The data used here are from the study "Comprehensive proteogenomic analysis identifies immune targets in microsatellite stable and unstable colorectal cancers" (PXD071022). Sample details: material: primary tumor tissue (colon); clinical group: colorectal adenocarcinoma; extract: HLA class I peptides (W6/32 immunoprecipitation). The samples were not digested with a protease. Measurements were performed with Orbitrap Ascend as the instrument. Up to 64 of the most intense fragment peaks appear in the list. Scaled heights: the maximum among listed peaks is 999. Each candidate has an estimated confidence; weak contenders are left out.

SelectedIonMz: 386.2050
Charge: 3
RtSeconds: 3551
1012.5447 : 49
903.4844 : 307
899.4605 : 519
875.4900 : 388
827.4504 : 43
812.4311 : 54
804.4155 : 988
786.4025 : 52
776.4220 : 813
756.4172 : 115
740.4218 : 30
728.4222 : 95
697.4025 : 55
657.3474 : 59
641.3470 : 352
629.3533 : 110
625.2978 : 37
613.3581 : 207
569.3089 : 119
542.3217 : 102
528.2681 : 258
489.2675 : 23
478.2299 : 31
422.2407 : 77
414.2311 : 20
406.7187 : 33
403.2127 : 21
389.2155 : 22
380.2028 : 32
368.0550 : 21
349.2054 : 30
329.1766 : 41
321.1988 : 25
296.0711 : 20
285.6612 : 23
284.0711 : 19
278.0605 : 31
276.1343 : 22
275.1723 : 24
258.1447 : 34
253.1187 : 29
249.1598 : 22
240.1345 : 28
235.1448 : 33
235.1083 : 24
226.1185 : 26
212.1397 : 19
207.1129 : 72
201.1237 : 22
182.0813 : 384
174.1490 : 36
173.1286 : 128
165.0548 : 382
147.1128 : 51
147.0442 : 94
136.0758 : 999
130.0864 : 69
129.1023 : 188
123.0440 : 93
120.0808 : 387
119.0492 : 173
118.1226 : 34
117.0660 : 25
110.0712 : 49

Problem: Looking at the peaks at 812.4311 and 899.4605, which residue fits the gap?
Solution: A gap of 87.0294 fits serine (S), residue mass 87.0320.

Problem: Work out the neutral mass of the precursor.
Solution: 1155.593 Da [(m/z − 1.00728) × 3].

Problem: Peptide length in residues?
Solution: The peptide is 10 residues long.

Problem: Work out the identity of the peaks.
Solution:
y1 +K	147.11
y2 +Q	275.17
y3 +F	422.24
y4 +F	569.31
y5 +K	697.40
y5++	349.21
y6 +D	812.43
y6++	406.72
y7 +S	899.46
y8 +I	1012.54
b3 +GSI	258.14
y1-H2O	129.10
y1-NH3	130.09
b3-H2O	240.13
a2	117.07
p-H2O+++	380.20
immonium F	120.08

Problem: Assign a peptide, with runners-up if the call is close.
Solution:
* GSISDKFFQK 0.99

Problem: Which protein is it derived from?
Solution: Hephaestin (HEPH, Q9BQS7), residues 410 to 419.

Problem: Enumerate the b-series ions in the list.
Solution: b3.

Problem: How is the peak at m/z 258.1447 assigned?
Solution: Peak m/z 258.1447 -> b3: the first 3 residues (GSI), charge 1+.